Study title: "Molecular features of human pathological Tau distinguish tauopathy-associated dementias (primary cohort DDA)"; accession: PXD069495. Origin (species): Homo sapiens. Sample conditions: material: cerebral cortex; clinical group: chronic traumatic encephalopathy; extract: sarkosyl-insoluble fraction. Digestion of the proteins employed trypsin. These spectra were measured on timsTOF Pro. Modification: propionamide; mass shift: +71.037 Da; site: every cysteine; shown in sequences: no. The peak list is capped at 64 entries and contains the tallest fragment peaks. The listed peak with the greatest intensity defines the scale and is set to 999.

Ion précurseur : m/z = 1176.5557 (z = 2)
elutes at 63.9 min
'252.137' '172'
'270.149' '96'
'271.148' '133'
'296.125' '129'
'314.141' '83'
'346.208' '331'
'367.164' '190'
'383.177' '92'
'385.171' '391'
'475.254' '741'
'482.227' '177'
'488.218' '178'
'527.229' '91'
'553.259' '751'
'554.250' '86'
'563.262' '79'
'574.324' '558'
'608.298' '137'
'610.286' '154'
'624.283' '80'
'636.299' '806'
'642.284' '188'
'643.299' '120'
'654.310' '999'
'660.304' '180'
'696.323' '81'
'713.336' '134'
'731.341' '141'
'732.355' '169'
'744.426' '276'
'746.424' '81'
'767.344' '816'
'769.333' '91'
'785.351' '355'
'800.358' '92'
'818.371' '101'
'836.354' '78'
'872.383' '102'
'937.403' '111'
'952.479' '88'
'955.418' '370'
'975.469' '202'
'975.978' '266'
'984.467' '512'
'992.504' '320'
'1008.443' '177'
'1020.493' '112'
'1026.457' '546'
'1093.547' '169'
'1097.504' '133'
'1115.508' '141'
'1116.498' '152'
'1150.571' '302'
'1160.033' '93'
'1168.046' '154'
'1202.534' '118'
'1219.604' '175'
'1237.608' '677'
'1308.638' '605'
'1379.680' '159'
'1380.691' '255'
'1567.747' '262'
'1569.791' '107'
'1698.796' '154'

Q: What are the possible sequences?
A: [-17.0265]-QTTAPATMSTAASGTTM[+15.9949]GLVEQAK [99%]

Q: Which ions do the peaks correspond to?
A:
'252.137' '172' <none>
'270.149' '96' <none>
'271.148' '133' <none>
'296.125' '129' <b3-H2O>
'314.141' '83' <b3>
'346.208' '331' <y3>
'367.164' '190' <b4-H2O>
'383.177' '92' <none>
'385.171' '391' <b4>
'475.254' '741' <y4>
'482.227' '177' <b5>
'488.218' '178' <int PATMS>
'527.229' '91' <none>
'553.259' '751' <b6>
'554.250' '86' <none>
'563.262' '79' <none>
'574.324' '558' <y5>
'608.298' '137' <none>
'610.286' '154' <none>
'624.283' '80' <none>
'636.299' '806' <b7-H2O>
'642.284' '188' <none>
'643.299' '120' <none>
'654.310' '999' <b7>
'660.304' '180' <none>
'696.323' '81' <none>
'713.336' '134' <none>
'731.341' '141' <none>
'732.355' '169' <y15-NH3²⁺>
'744.426' '276' <y7>
'746.424' '81' <none>
'767.344' '816' <b8-H2O>
'769.333' '91' <none>
'785.351' '355' <b8>
'800.358' '92' <none>
'818.371' '101' <none>
'836.354' '78' <none>
'872.383' '102' <b9>
'937.403' '111' <none>
'952.479' '88' <y20-CH4SO²⁺>
'955.418' '370' <b10-H2O>
'975.469' '202' <y9-NH3>
'975.978' '266' <y20-NH3²⁺>
'984.467' '512' <y20²⁺>
'992.504' '320' <y9>
'1008.443' '177' <none>
'1020.493' '112' <none>
'1026.457' '546' <b11-H2O>
'1093.547' '169' <y10>
'1097.504' '133' <b12-H2O>
'1115.508' '141' <b12>
'1116.498' '152' <none>
'1150.571' '302' <y11>
'1160.033' '93' <none>
'1168.046' '154' <prec-NH3²⁺>
'1202.534' '118' <b13>
'1219.604' '175' <y12-H2O>
'1237.608' '677' <y12>
'1308.638' '605' <y13>
'1379.680' '159' <y14>
'1380.691' '255' <y14 M+1>
'1567.747' '262' <y16>
'1569.791' '107' <none>
'1698.796' '154' <y17>

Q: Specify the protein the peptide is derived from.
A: Calcium/calmodulin-dependent protein kinase type II subunit beta (CAMK2B, Q13554), residues 319 to 342.

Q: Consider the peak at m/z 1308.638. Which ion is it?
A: Ion y13 is the peak at m/z 1308.638: the last 13 residues (ASGTTMGLVEQAK), charge 1+.

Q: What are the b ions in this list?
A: b3, b4, b5, b6, b7, b8, b9, b12 and b13.